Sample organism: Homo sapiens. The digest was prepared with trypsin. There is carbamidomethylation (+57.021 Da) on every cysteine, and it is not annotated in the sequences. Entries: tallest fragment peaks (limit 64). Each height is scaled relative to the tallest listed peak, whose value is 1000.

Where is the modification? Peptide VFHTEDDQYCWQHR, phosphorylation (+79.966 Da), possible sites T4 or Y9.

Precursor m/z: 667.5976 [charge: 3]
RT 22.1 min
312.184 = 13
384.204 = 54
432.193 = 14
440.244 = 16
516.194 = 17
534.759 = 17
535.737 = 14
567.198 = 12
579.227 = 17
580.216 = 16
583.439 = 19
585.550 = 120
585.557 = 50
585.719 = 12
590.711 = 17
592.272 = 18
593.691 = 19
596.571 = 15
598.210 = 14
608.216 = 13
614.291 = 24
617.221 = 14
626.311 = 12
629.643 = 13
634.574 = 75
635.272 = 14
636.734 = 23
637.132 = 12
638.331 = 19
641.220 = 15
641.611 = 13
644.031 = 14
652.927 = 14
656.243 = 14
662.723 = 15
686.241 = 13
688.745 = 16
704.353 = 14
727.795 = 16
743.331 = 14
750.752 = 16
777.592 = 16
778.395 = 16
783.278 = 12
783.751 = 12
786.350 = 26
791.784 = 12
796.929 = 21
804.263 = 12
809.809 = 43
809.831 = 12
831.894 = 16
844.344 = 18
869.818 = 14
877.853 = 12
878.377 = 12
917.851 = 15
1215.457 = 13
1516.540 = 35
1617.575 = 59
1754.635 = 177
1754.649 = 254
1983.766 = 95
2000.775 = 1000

Ion evidence (b5 at 614.291, y8^2 at 636.734 and y10 at 1516.540) fits Y9, not T4. Modification site Y9, peptide VFHTEDDQY(ph)CWQHR.

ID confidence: 99%
Matched peaks:
384.204  b3
440.244  y3
579.227  y7^2
585.550  y12^3
608.216  b9^2
614.291  b5
626.311  y4
634.574  y13^3
636.734  y8^2
786.350  y5
844.344  b7
1215.457  b9
1516.540  y10
1617.575  y11
1754.635  y12
2000.775  parent